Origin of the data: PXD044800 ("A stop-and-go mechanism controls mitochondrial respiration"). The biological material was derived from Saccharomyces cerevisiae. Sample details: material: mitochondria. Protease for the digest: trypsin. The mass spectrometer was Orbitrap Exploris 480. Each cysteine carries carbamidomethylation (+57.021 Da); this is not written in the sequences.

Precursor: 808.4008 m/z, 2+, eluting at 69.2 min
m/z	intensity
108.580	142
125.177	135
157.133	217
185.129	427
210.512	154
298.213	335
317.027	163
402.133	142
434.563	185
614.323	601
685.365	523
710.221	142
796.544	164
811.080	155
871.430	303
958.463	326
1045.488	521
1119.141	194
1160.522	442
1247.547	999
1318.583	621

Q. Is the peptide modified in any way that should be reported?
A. Nope.

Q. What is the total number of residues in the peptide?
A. Length: 16 residues.

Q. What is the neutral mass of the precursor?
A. It is 1614.787 Da, since (m/z − 1.00728) × 2 gives that value.

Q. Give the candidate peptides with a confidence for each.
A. LAIASDSSGEAPEVNR
How sure: confident

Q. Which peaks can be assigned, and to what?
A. 1247.55 y12, 1318.58 y13, 614.32 y5, 685.37 y6, 1045.49 y10, 1160.52 y11, 185.13 b2, 298.21 b3, 958.46 y9, 871.43 y8, 157.13 a2

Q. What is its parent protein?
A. Large ribosomal subunit protein uL22m (MRPL22, P53881), residues 68 to 83.

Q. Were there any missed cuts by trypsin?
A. It has none.

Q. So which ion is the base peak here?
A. It is y12 at m/z 1247.547: the last 12 residues (SDSSGEAPEVNR), charge 1+.